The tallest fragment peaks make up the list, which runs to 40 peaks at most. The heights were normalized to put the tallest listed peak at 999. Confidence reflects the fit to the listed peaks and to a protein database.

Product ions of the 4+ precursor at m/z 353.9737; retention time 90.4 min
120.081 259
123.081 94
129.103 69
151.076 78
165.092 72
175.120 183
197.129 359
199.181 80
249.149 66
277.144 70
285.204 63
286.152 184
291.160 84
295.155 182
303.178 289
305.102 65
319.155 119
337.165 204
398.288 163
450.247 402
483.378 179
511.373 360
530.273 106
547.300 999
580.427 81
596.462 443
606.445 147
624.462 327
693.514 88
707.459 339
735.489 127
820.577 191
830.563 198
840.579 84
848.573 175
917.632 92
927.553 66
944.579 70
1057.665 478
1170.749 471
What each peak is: y1 at 175.12 | y2 at 303.18 | y3 at 450.25 | y4 at 547.30 | y7 at 944.58 | y8 at 1057.67 | y9 at 1170.75 | y2-17 at 286.15 | y4-17 at 530.27 | y7-17 at 927.55 | b6-18 at 735.49 | b7-18 at 848.57 | internal-RK at 285.20 | internal-IRK at 398.29 | internal-LIRK at 511.37 | immonium F at 120.08
Likeliest peptide: ELLIRKLPFQR
How sure: 99%
Precursor mass error: -0.5 ppm; Explained intensity: 54%; Bonds covered: 7 of 10; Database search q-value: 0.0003; Neutral mass: 1411.866 Da; Order taken from the database: E1-L2, R5-L7

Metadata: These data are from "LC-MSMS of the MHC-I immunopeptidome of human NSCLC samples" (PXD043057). Sample organism: Homo sapiens. Experimental condition: material: lung tumor tissue; clinical group: non-small cell lung carcinoma; extract: MHC class I immunoprecipitation (W6/32), eluted peptides. Which protease was used? None; the peptides were measured undigested. For these measurements the instrument was orbitrap.